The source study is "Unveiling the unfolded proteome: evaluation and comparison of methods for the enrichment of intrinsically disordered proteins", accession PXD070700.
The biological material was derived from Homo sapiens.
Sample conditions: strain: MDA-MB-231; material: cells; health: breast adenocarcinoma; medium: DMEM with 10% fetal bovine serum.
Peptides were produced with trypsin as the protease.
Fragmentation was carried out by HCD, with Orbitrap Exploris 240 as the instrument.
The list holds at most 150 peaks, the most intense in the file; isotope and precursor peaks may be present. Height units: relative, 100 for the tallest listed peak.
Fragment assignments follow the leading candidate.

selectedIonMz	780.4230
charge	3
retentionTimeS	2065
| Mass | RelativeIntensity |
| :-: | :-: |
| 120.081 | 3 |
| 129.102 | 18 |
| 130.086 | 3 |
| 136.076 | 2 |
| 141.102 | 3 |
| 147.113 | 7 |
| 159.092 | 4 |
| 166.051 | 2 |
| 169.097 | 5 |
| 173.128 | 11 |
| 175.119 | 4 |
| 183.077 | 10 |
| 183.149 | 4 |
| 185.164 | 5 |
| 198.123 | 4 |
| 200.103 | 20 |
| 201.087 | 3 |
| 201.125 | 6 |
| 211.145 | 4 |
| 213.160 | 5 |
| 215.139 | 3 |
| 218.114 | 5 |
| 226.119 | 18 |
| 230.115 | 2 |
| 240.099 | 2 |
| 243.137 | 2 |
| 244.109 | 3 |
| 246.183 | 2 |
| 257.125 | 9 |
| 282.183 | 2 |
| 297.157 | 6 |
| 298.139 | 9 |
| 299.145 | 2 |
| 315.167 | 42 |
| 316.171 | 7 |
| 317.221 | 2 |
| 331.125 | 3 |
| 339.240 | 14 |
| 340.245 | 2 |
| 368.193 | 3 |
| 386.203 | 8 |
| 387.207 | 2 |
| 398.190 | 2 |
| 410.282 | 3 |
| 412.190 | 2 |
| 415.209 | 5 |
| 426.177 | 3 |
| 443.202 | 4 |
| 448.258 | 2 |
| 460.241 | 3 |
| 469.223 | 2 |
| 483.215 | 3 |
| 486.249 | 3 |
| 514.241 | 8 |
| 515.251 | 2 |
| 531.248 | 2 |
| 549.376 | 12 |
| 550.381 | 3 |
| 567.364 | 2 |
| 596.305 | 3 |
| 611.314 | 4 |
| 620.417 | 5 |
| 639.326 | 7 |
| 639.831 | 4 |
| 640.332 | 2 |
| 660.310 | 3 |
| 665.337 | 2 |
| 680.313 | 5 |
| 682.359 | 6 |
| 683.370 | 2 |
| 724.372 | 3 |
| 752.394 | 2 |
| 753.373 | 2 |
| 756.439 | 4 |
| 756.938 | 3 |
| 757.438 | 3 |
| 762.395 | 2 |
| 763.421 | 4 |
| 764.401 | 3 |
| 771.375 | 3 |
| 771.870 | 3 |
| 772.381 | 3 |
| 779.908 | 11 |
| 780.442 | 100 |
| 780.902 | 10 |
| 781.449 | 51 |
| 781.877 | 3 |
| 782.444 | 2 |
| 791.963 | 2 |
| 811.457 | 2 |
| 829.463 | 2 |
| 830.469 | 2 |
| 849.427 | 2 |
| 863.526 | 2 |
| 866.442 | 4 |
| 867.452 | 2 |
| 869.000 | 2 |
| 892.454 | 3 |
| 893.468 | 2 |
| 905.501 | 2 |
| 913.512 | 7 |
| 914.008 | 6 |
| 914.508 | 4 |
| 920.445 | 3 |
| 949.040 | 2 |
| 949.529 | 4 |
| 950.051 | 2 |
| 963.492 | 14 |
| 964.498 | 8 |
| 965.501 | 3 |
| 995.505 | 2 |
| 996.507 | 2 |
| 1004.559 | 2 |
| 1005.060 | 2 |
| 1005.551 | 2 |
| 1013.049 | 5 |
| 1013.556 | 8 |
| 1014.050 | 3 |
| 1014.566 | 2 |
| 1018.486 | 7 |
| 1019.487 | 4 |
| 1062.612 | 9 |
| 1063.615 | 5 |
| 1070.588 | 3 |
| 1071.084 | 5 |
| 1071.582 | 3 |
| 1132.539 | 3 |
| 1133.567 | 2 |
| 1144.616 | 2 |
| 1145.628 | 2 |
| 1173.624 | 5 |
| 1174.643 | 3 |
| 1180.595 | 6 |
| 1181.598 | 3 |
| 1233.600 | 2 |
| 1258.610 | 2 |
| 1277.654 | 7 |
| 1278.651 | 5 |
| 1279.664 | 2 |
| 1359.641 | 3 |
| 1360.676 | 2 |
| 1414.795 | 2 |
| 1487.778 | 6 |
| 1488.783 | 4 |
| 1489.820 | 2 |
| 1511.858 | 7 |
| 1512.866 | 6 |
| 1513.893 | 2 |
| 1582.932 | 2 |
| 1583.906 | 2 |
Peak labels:
ion	m/z
y(3)	315.167
b(2)	200.103
int PLK	339.240
int PLKPL	549.376
b(2)-NH3	183.077
b(3)	257.125
b(10)	1062.612
y(3)-NH3	298.139
b(20)²⁺ iso1	1013.556
y(4)	386.203
b(5)	514.241
b(18)²⁺	913.512
y(13)	1277.654
y(3) iso1	316.171
y(13)²⁺	639.326
y(7)	682.359
y(12)	1180.595
y(3)-H2O	297.157
b(18)²⁺ iso1	914.008
y(15)	1487.778
a(4)	415.209
y(13) iso1	1278.651
y(2)	218.114
b(20)²⁺	1013.049
b(10) iso1	1063.615
y(21)²⁺ iso1	1071.084
b(4)	443.202
b(18)²⁺ iso2	914.508
y(15) iso1	1488.783
y(13)²⁺ iso1	639.831
b(9)	949.529
imm W	159.092
b(15)-NH3²⁺	763.421
y(21)²⁺ iso2	1071.582
b(20)²⁺ iso2	1014.050
y(2)-NH3	201.087
y(12) iso1	1181.598
y(21)²⁺	1070.588
b(7)	724.372
int PLKPL iso1	550.381
int PPSAKD	596.305
a(5)	486.249
y(4)-H2O	368.193
b(4)-NH3	426.177
int PLK iso1	340.245
y(13)²⁺ iso2	640.332
y(19)²⁺	949.040
y(13) iso2	1279.664
int APL	282.183
y(7)-NH3	665.337
b(16)²⁺	829.463
b(14)	1414.795
y(10)	996.507
y(3)-NH3 iso1	299.145
b(3)-NH3	240.099
y(4) iso1	387.207
Best match: AQGWAPLKPLPPSAKDPAQAPQA
Match confidence: secure, 99%
Chemical formula: C107H167N29O30
Monoisotopic mass: 2338.2434 Da
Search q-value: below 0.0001
Source protein: Copine-1 (CPNE1, Q99829)
Protein positions: 515-537
Taxon: Homo sapiens
Order taken from the database: A1-Q2, P6-L7, P12-S13, K15-D16, P17-A18, Q22-A23